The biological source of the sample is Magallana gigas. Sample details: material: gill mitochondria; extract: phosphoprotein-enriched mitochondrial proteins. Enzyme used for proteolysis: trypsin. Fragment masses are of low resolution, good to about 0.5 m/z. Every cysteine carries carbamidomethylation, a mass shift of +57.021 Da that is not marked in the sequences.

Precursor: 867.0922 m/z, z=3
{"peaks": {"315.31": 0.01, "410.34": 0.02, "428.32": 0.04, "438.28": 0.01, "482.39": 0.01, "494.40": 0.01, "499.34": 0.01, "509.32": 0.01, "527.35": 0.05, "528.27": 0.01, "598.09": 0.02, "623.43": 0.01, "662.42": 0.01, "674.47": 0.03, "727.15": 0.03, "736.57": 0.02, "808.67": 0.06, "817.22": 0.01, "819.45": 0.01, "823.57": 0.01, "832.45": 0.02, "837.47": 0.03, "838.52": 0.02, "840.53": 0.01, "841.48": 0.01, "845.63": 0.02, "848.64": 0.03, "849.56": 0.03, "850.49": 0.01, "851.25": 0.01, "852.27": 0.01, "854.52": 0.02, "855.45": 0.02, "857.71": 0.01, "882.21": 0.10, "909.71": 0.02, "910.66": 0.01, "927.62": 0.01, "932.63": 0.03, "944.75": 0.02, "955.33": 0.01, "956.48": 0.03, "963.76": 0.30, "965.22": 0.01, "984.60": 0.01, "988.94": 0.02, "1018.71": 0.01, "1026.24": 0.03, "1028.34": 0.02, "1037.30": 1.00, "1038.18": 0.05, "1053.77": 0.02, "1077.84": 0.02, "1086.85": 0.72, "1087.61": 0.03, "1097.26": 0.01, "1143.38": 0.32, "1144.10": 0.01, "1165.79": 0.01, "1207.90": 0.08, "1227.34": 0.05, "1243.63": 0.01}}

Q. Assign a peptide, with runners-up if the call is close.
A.
1. GGAELVFYFYEESNKELESFLK (prob. 0.99)

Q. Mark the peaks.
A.
727.15,y12²⁺
808.67,y13²⁺
882.21,y14²⁺
963.76,y15²⁺
1037.30,y16²⁺
1086.85,y17²⁺
1143.38,y18²⁺
1207.90,y19²⁺
428.32,b5
527.35,b6
674.47,b7
837.47,b8
932.63,b16²⁺
1053.77,b18²⁺
1227.34,b21²⁺
956.48,a9
528.27,b6+i

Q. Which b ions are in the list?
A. b5, b6, b7, b8, b16, b18 and b21.